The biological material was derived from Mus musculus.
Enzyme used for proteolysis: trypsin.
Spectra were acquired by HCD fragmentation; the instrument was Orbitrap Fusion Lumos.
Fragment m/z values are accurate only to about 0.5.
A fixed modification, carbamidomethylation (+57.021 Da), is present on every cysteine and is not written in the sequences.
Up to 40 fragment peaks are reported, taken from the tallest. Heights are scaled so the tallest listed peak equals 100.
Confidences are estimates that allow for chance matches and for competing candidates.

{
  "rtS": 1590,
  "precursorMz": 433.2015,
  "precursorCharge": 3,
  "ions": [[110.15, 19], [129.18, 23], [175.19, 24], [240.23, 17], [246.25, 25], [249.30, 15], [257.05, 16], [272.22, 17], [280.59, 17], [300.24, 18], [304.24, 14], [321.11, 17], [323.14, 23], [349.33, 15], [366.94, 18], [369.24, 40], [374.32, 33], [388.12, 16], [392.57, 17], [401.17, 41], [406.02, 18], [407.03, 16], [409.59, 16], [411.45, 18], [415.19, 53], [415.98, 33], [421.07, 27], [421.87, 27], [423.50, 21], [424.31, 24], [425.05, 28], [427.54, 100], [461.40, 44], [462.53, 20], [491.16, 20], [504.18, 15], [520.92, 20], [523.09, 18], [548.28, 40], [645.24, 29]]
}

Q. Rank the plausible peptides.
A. EQGHGPGSSSQAR
Confidence: 0.99

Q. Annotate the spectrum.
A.
Imm-H: 110.15
y1: 175.19
y2: 246.25
y3: 374.32
precursor-H2O+++: 427.54
y4: 461.40
y11++: 520.92
y5: 548.28

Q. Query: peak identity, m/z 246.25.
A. The ion y2 gives the peak at m/z 246.25; it corresponds to the last 2 residues (AR), charge 1+.

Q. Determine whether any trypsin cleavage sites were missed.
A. No, none.

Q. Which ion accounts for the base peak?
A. The ion at m/z 427.54 is precursor-H2O+++, corresponding to the whole peptide after loss of water.

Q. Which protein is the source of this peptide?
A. Insulin-like growth factor 2 mRNA-binding protein 2 (Igf2bp2, Q5SF07), residues 171 to 183.